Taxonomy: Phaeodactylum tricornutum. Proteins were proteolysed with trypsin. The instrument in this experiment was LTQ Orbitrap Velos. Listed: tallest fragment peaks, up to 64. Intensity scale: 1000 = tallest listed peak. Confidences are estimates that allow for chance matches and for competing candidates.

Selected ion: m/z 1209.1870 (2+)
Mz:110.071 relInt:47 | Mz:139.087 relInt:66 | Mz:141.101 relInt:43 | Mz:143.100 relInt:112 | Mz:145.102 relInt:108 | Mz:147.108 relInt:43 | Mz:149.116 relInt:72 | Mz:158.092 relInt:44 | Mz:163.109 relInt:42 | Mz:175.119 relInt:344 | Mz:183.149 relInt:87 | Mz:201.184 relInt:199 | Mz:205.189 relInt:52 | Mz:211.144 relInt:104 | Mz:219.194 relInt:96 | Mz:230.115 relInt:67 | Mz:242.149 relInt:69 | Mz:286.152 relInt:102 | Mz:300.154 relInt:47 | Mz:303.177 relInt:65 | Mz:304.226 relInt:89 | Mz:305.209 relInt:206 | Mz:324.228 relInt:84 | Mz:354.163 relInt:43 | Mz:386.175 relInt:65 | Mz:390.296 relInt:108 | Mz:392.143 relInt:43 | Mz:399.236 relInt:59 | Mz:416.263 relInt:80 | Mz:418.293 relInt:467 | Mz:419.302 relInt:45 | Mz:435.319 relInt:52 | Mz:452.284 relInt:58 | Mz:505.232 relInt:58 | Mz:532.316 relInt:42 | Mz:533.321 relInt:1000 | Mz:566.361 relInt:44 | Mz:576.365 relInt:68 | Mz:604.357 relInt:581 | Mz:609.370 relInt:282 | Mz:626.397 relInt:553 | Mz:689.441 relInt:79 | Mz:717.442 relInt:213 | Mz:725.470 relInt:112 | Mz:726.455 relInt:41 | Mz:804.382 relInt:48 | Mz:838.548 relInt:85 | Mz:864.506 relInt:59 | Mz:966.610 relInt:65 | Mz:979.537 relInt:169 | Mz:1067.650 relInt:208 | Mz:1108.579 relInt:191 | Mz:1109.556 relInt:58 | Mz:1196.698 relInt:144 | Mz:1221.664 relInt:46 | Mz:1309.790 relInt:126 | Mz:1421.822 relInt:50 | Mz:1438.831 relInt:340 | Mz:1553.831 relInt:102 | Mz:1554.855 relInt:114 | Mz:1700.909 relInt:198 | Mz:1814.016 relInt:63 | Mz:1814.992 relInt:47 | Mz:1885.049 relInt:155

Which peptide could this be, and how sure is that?
(+304.21)-IDAIFDEIETQLVPLLQR (prob. 99%)

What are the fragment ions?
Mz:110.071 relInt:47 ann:n/a | Mz:139.087 relInt:66 ann:n/a | Mz:141.101 relInt:43 ann:n/a | Mz:143.100 relInt:112 ann:n/a | Mz:145.102 relInt:108 ann:n/a | Mz:147.108 relInt:43 ann:n/a | Mz:149.116 relInt:72 ann:n/a | Mz:158.092 relInt:44 ann:y1-NH3+ | Mz:163.109 relInt:42 ann:n/a | Mz:175.119 relInt:344 ann:y1+ | Mz:183.149 relInt:87 ann:internal-PL-CO | Mz:201.184 relInt:199 ann:n/a | Mz:205.189 relInt:52 ann:n/a | Mz:211.144 relInt:104 ann:internal-PL | Mz:219.194 relInt:96 ann:n/a | Mz:230.115 relInt:67 ann:internal-TQ | Mz:242.149 relInt:69 ann:internal-QL | Mz:286.152 relInt:102 ann:y2-NH3+ | Mz:300.154 relInt:47 ann:internal-DAI | Mz:303.177 relInt:65 ann:y2+ | Mz:304.226 relInt:89 ann:n/a | Mz:305.209 relInt:206 ann:n/a | Mz:324.228 relInt:84 ann:internal-PLL | Mz:354.163 relInt:43 ann:n/a | Mz:386.175 relInt:65 ann:n/a | Mz:390.296 relInt:108 ann:a1+ | Mz:392.143 relInt:43 ann:internal-FDE | Mz:399.236 relInt:59 ann:y3-NH3+ | Mz:416.263 relInt:80 ann:y3+ | Mz:418.293 relInt:467 ann:b1+ | Mz:419.302 relInt:45 ann:n/a | Mz:435.319 relInt:52 ann:n/a | Mz:452.284 relInt:58 ann:internal-PLLQ | Mz:505.232 relInt:58 ann:internal-IFDE | Mz:532.316 relInt:42 ann:n/a | Mz:533.321 relInt:1000 ann:b2+ | Mz:566.361 relInt:44 ann:n/a | Mz:576.365 relInt:68 ann:a3+ | Mz:604.357 relInt:581 ann:b3+ | Mz:609.370 relInt:282 ann:y5-NH3+ | Mz:626.397 relInt:553 ann:y5+ | Mz:689.441 relInt:79 ann:n/a | Mz:717.442 relInt:213 ann:b4+ | Mz:725.470 relInt:112 ann:y6+ | Mz:726.455 relInt:41 ann:n/a | Mz:804.382 relInt:48 ann:n/a | Mz:838.548 relInt:85 ann:y7+ | Mz:864.506 relInt:59 ann:b5+ | Mz:966.610 relInt:65 ann:y8+ | Mz:979.537 relInt:169 ann:b6+ | Mz:1067.650 relInt:208 ann:y9+ | Mz:1108.579 relInt:191 ann:b7+ | Mz:1109.556 relInt:58 ann:n/a | Mz:1196.698 relInt:144 ann:y10+ | Mz:1221.664 relInt:46 ann:b8+ | Mz:1309.790 relInt:126 ann:y11+ | Mz:1421.822 relInt:50 ann:y12-NH3+ | Mz:1438.831 relInt:340 ann:y12+ | Mz:1553.831 relInt:102 ann:y13+ | Mz:1554.855 relInt:114 ann:n/a | Mz:1700.909 relInt:198 ann:y14+ | Mz:1814.016 relInt:63 ann:y15+ | Mz:1814.992 relInt:47 ann:n/a | Mz:1885.049 relInt:155 ann:y16+

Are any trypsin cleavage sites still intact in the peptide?
No missed sites.

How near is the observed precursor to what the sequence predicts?
The mass error is +3.1 ppm, as the calculated m/z is 1209.1833.

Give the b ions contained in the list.
b1, b2, b3, b4, b5, b6, b7 and b8.

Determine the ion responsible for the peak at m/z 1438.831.
It is y12+ at m/z 1438.831: the last 12 residues (EIETQLVPLLQR), charge 1+.